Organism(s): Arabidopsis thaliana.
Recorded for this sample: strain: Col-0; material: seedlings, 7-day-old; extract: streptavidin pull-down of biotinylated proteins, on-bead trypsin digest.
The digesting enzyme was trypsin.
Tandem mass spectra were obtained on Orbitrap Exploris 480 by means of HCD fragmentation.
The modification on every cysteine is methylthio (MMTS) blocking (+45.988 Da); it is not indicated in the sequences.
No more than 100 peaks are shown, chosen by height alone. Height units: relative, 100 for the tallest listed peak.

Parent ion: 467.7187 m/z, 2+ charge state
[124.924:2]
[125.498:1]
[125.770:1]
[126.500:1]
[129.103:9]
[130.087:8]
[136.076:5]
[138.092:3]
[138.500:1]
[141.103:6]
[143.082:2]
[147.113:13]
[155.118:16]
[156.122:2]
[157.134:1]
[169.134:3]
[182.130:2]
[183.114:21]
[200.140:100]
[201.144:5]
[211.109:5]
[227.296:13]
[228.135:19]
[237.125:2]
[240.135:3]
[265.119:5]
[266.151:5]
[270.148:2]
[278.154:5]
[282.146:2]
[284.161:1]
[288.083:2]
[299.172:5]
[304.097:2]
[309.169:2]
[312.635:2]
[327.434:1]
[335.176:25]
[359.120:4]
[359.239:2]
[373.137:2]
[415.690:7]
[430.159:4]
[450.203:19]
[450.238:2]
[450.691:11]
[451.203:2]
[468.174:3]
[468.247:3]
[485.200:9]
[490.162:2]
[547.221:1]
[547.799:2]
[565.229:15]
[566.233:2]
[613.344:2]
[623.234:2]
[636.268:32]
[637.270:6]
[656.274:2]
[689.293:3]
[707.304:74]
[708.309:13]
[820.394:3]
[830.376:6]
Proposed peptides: {"NLAADDGMK": "secure"}
Modified residues: none
Monoisotopic mass: 933.4226 Da
Bond coverage: 8 of 8
Neutral mass: 933.423 Da
Residues the ladder does not order: none
Assigned peaks: y(1)-18 129.103, y(1)-17 130.087, int(AA) 143.082, y(1) 147.113, a(2) 200.140, a(2) iso1 201.144, b(2)-17 211.109, b(2) 228.135, y(2) 278.154, b(3)-17 282.146, int(DDG) 288.083, b(3) 299.172, int(DGM) 304.097, y(3) 335.176, int(ADDG) 359.120, int(AADD) 373.137, y(4) 450.203, y(4) iso1 451.203, y(5)-18 547.221, y(5) 565.229, y(5) iso1 566.233, y(6) 636.268, y(6) iso1 637.270, y(7)-18 689.293, y(7) 707.304, y(7) iso1 708.309, y(8) 820.394